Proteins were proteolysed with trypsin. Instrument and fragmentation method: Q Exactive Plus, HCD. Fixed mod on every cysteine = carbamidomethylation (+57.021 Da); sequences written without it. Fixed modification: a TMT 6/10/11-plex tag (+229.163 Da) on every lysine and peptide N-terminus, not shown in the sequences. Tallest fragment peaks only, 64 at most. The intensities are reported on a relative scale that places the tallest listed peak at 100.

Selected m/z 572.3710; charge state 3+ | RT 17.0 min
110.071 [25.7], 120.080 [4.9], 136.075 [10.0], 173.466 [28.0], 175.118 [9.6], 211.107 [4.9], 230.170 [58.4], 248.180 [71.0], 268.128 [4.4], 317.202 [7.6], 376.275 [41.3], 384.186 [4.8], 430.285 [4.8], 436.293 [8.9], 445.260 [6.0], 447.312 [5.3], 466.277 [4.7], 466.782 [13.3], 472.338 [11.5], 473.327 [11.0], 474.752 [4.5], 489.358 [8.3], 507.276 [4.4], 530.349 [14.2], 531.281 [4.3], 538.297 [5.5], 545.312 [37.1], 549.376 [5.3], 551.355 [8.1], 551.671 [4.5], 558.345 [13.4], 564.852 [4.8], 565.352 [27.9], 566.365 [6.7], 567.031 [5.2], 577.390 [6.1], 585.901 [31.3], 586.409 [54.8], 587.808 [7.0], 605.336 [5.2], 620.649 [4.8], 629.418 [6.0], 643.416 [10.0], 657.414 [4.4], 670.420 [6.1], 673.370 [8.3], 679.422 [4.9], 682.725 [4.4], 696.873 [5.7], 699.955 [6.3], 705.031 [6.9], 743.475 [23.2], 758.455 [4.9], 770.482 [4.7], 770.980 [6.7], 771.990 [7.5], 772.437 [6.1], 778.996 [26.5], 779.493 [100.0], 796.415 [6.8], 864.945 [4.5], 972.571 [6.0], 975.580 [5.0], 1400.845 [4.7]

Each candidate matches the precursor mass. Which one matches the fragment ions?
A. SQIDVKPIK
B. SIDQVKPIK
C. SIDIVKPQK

B
For the b and y ions, the match counts are 12 for A, 14 for B and 8 for C.

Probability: 99%
What each peak is: 230.170 [whole tag]; 317.202 [b1]; 376.275 [y1]; 430.285 [b2]; 472.338 [y4^2]; 489.358 [y2]; 545.312 [b3]; 565.352 [b6^2]; 566.365 [parent-18^3]; 577.390 [y6-17^2]; 585.901 [y6^2]; 586.409 [y3]; 643.416 [y7^2]; 670.420 [b8^2]; 673.370 [b4]; 699.955 [y8^2]; 772.437 [b5]